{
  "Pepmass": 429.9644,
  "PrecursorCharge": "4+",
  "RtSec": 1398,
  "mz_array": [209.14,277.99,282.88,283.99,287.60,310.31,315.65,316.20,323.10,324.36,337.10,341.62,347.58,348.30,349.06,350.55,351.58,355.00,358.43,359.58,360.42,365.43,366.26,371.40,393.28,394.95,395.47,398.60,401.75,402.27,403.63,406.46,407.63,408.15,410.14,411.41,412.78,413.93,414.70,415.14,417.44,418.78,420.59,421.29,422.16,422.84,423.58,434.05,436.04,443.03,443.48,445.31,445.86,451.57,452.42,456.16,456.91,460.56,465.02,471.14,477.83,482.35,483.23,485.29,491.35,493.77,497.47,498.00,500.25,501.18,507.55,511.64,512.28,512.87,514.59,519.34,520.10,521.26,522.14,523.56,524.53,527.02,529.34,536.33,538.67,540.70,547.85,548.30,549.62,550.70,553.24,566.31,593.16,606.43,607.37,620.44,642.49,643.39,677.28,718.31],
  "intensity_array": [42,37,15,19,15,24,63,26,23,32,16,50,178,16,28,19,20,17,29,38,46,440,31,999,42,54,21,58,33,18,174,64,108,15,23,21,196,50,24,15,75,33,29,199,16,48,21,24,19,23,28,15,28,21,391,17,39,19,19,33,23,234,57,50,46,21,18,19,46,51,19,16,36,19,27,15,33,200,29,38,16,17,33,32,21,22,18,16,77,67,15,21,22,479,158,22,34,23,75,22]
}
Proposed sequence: (+304.21)-EGDAHGQVHSYGR
Est. probability: 99%
PTMs: a TMTpro tag on the N-terminus | Molecular formula: C66[13C]7H110N22[15N]2O24 | Error: -0.9 ppm | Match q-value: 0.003 | Protein: Peroxisomal ATPase PEX1 (Pex1, Q5BL07) | Precursor neutral mass: 1715.828 Da | Order not fixed by the main ion series: E1-D3, G6-Q7, V8-H9, S10-R13
Ion assignments: y9^3+ (347.58), y10^3+ (371.40), b5^2+ (407.63), b9^3+ (412.78), y8^2+ (452.42), y4 (482.35), y4 isotope (483.23), b3 (606.43), b3 isotope (607.37), b4 (677.28), y6 (718.31)

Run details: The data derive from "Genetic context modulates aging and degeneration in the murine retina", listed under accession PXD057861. Origin (species): Mus musculus. The sample: material: retina; mixed conditions: nine mouse strains at 4, 12 and 18 months, both sexes, plus pooled carrier channel. The protease here was trypsin. The peptide ions were fragmented by CID; the mass spectrometer was Orbitrap Eclipse. Fragments were measured at unit resolution, so match them within 0.5 m/z.